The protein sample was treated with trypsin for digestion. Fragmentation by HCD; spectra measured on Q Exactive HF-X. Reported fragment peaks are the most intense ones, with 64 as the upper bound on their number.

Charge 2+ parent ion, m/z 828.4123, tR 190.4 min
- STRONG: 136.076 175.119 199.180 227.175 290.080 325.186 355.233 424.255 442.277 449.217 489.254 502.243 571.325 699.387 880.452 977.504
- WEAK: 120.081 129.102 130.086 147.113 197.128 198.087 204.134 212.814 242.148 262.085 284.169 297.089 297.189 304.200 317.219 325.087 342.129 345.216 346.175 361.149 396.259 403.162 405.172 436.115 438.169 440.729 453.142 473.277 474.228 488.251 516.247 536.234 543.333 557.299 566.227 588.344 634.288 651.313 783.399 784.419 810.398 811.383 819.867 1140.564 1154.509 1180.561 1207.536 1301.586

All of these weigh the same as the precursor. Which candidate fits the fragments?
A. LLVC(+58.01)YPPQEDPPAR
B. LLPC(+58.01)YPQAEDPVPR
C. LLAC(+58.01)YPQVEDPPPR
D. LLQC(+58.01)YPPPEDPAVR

Answer: D, LLQC(+58.01)YPPPEDPAVR.

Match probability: 99%
Annotation: Y immonium 136.076, y1 175.119, a2 199.180, b2 227.175, int(LQ) 242.148, int(QC(+58.01)-CO) 262.085, int(QC(+58.01)) 290.080, int(C(+58.01)Y-CO) 297.089, int(C(+58.01)Y) 325.087, int(PED) 342.129, b3 355.233, int(LQC(+58.01)) 403.162, y8++ 440.729, y4 442.277, int(QC(+58.01)Y) 453.142, a4 488.251, y9++ 489.254, b4 516.247, int(PPPED) 536.234, y5 557.299, int(LQC(+58.01)Y) 566.227, y7 783.399, y8 880.452, y9 977.504, y10 1140.564, y11 1301.586